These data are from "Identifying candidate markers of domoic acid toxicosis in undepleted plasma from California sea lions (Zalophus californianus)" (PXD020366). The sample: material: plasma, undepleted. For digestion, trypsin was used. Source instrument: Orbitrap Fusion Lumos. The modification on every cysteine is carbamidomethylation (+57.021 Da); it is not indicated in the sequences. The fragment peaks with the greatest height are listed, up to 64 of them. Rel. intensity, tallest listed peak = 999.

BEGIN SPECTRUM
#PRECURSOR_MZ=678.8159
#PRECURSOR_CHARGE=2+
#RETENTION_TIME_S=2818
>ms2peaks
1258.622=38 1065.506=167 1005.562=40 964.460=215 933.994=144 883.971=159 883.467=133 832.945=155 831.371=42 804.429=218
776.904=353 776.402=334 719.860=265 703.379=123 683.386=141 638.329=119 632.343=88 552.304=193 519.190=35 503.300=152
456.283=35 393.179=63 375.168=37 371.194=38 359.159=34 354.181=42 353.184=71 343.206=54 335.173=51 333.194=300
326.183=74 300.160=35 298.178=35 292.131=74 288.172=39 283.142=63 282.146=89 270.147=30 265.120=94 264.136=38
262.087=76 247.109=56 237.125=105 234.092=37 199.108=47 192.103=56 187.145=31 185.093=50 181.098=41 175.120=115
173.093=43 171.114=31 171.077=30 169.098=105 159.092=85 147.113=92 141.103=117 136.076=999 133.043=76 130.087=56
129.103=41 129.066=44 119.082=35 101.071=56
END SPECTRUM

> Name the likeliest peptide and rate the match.
GAYTCTAEGIWK (very strong, 99%)

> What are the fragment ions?
* 101.071 = a2
* 129.066 = b2
* 129.103 = y1-H2O
* 130.087 = y1-NH3
* 133.043 = immonium C(cam)
* 136.076 = immonium Y
* 147.113 = y1
* 159.092 = immonium W
* 171.114 = internal-GI
* 173.093 = internal-TA
* 234.092 = internal-TC-CO
* 237.125 = internal-YT-CO
* 247.109 = internal-YT-H2O
* 262.087 = internal-TC
* 264.136 = a3
* 265.120 = internal-YT
* 292.131 = b3
* 333.194 = y2
* 359.159 = internal-TAEG
* 371.194 = internal-AEGI
* 375.168 = b4-H2O
* 393.179 = b4
* 503.300 = y4
* 632.343 = y5
* 703.379 = y6
* 804.429 = y7
* 964.460 = y8
* 1065.506 = y9

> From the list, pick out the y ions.
y1, y2, y4, y5, y6, y7, y8 and y9.

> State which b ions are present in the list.
b2, b3 and b4.